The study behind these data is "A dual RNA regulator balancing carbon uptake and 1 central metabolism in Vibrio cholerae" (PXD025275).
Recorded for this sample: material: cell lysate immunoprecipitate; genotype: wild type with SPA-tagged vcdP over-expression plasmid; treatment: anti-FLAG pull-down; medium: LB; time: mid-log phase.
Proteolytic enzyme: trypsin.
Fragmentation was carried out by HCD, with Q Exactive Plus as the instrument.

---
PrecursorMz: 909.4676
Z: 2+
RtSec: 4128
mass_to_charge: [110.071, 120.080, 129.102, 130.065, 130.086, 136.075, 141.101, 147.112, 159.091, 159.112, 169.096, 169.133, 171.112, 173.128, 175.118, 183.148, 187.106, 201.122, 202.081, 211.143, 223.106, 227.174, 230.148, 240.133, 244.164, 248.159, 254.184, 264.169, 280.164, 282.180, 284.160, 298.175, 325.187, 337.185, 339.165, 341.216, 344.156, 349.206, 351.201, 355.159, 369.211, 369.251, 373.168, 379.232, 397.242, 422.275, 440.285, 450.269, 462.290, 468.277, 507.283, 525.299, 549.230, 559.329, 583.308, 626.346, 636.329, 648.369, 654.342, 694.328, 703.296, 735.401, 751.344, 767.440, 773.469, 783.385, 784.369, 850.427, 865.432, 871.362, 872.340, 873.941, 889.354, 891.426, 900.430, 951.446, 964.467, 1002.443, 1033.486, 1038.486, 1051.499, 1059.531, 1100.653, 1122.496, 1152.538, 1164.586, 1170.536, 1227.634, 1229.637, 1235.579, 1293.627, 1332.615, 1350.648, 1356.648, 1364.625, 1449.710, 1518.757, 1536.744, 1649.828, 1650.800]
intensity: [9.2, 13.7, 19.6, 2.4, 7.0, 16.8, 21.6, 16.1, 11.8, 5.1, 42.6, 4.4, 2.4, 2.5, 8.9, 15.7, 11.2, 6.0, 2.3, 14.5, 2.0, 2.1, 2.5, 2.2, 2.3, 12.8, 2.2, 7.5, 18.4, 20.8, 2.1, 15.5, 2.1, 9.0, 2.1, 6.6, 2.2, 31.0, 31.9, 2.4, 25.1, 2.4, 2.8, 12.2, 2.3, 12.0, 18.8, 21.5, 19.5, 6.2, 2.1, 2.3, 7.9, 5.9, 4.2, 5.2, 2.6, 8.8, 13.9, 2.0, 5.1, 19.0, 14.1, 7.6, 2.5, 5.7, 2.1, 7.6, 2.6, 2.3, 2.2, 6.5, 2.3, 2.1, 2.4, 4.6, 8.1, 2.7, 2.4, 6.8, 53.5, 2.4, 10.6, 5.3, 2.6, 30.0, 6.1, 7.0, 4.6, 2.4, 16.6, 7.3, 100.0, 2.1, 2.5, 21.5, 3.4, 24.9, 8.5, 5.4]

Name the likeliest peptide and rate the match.
#1 APLSVGEISNDSWITTK | 99%

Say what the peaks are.
y(1)-H2O	129.102
y(1)-NH3	130.086
a(2)	141.101
y(1)	147.112
imm. W	159.091
internal-SV-CO	159.112
b(2)	169.096
internal-LS-CO	173.128
internal-PL-CO	183.148
internal-SV	187.106
internal-LS	201.122
internal-SN	202.081
internal-PL	211.143
y(2)-H2O	230.148
y(2)	248.159
a(3)	254.184
b(3)-H2O	264.169
internal-PLS-H2O	280.164
b(3)	282.180
internal-PLS	298.175
a(4)	341.216
y(3)	349.206
b(4)-H2O	351.201
b(4)	369.211
internal-SVGE	373.168
internal-PLSV	397.242
a(5)	440.285
b(5)-H2O	450.269
y(4)	462.290
b(5)	468.277
b(6)	525.299
internal-PLSVGE	583.308
a(7)	626.346
b(7)-H2O	636.329
y(5)	648.369
b(7)	654.342
y(6)	735.401
y(7)	850.427
y(16)-NH3(2+)	865.432
y(16)(2+)	873.941
y(8)	964.467
y(9)-H2O	1033.486
y(9)	1051.499
b(12)-H2O	1152.538
y(10)	1164.586
y(11)	1293.627
y(12)	1350.648
b(13)	1356.648
y(13)	1449.710
y(14)	1536.744
y(15)	1649.828

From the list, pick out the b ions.
b2, b3, b4, b5, b6, b7 and b13.